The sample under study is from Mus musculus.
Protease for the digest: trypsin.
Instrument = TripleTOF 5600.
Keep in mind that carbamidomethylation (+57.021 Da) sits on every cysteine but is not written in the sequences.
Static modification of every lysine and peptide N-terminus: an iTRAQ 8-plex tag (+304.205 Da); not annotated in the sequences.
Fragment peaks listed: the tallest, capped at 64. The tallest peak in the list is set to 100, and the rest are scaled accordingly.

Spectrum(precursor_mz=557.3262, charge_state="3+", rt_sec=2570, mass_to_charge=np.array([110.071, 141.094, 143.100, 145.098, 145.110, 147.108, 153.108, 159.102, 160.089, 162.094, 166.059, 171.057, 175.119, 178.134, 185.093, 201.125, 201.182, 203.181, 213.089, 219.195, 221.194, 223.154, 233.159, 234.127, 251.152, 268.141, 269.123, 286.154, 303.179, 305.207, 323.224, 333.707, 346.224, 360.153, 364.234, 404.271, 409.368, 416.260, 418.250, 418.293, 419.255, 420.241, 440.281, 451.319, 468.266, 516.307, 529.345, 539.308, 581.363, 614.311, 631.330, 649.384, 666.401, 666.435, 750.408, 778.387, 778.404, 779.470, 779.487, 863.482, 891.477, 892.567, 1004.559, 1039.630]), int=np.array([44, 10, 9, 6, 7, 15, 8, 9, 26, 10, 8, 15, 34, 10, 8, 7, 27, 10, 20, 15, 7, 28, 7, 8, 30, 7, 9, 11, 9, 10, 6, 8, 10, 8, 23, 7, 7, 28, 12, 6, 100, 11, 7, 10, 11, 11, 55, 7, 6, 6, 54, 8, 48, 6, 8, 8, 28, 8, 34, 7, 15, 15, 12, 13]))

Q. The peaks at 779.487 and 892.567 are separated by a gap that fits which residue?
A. Taking the difference yields 113.080, in agreement with leucine or isoleucine (L/I), residue mass 113.084.

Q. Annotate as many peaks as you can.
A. Imm-H (110.071); y1+ (175.119); internal LH-CO (223.154); internal LH (251.152); y2-NH3+ (286.154); y2+ (303.179); y5++ (333.707); internal PDF (360.153); internal LLH (364.234); y3+ (416.260); b1+ (419.255); b2+ (516.307); y4+ (529.345); b3-NH3+ (614.311); b3+ (631.330); y5-NH3+ (649.384); y5+ (666.401); a4+ (750.408); b4+ (778.404); y6+ (779.487); b5+ (891.477); y7+ (892.567); b6+ (1004.559); y8+ (1039.630)

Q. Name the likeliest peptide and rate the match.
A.
- NPDFLLHIIQR, 99%

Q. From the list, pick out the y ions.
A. y1, y2, y3, y4, y5, y6, y7 and y8.

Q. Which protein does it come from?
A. Integrator complex subunit 1 (Ints1, Q6P4S8), residues 873 to 883 (shared; other genes: 1).